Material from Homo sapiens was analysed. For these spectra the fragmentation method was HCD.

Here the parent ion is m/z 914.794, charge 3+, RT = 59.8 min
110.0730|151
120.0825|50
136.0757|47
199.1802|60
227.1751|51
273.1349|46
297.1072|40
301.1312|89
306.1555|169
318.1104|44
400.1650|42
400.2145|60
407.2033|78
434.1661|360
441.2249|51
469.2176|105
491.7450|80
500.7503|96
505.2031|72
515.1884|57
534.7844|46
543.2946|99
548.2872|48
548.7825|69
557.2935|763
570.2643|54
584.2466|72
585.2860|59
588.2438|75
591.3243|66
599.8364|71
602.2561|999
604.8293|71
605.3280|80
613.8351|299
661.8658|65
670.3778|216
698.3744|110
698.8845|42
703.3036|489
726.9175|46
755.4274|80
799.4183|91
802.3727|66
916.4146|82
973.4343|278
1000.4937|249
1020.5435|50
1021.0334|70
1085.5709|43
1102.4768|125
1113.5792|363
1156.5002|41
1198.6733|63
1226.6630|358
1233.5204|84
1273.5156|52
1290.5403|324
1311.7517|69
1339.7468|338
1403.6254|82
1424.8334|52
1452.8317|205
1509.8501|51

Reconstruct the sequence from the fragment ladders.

A neutral mass of 2741.360 Da follows from the precursor at m/z 914.794 with charge 3+.

Start at 19.018 (water plus a proton) and follow the y series from the C-terminus:
y2 297.1072: +278.0894 = a gap that may be D + Y, or F + M, or M + M(+15.99) (this step gives no order)
y3 434.1661: +137.0589 = H
y4 505.2031: +71.0370 = A
y5 602.2561: +97.0530 = P
y6 703.3036: +101.0475 = T
y7 802.3727: +99.0691 = V
y8 916.4146: +114.0419 = N
y9 973.4343: +57.0197 = G
y10 1102.4768: +129.0425 = E
y11 1233.5204: +131.0436 = M
y12 1290.5403: +57.0199 = G
y13 1403.6254: +113.0851 = L/I
MH+ - last y ion: 1338.74 = a stretch that the mass alone does not identify

The b ions, taken from the N-terminus, build up from a proton (1.007):
b? 585.2860: +584.2787 = a stretch that the mass alone does not identify
b? 698.3744: +113.0884 = L/I
b? 799.4183: +101.0439 = T
b? 1000.4937: +201.0754 = a gap that may be N + S (this step gives no order)
b? 1113.5792: +113.0855 = L/I
b? 1226.6630: +113.0838 = L/I
b? 1339.7468: +113.0838 = L/I
b? 1452.8317: +113.0849 = L/I
b? 1509.8501: +57.0184 = G

What the steps support is <gap 584.2787>LT<gap 201.0754>LLLLGMEGNVTPAH<gap 278.0894>; they leave the rest open. Leu and Ile weigh the same, so both are written L.

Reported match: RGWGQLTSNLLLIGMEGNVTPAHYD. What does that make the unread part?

584.2787 Da is RGWGQ, whose residues add up to 584.282.
201.0754 Da is SN, whose residues add up to 201.075.
278.0894 Da is YD, whose residues add up to 278.090.
The peptide's calculated mass is 2741.360 Da.

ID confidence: firm, 99%
Fragment assignments:
- y2+, 297.1072
- y3+, 434.1661
- y4+, 505.2031
- y5+, 602.2561
- y6+, 703.3036
- y7+, 802.3727
- y8+, 916.4146
- y9+, 973.4343
- y10+, 1102.4768
- y11+, 1233.5204
- y12+, 1290.5403
- y13+, 1403.6254
- b5+, 585.2860
- b6+, 698.3744
- b7+, 799.4183
- b9+, 1000.4937
- b9++, 500.7503
- b10+, 1113.5792
- b10++, 557.2935
- b11+, 1226.6630
- b11++, 613.8351
- b12+, 1339.7468
- b12++, 670.3778
- b13+, 1452.8317
- b13++, 726.9175
- b14+, 1509.8501
- b14++, 755.4274
- b19++, 1020.5435
- y5-H2O+, 584.2466
- y12-NH3+, 1273.5156
- b9-H2O++, 491.7450
- b10-H2O++, 548.2872
- b10-NH3++, 548.7825
- b11-H2O++, 604.8293
- b12-NH3++, 661.8658
- a11+, 1198.6733
- a12+, 1311.7517
- a13+, 1424.8334
- internal-LL-CO, 199.1802
- internal-LL, 227.1751
- internal-HY-CO, 273.1349
- internal-HY, 301.1312
- internal-PAH, 306.1555
- internal-GME, 318.1104
- internal-TPAH, 407.2033
- internal-PAHY, 469.2176
- immonium H, 110.0730
- immonium Y, 136.0757
- b11-H2O++ isotope, 605.3280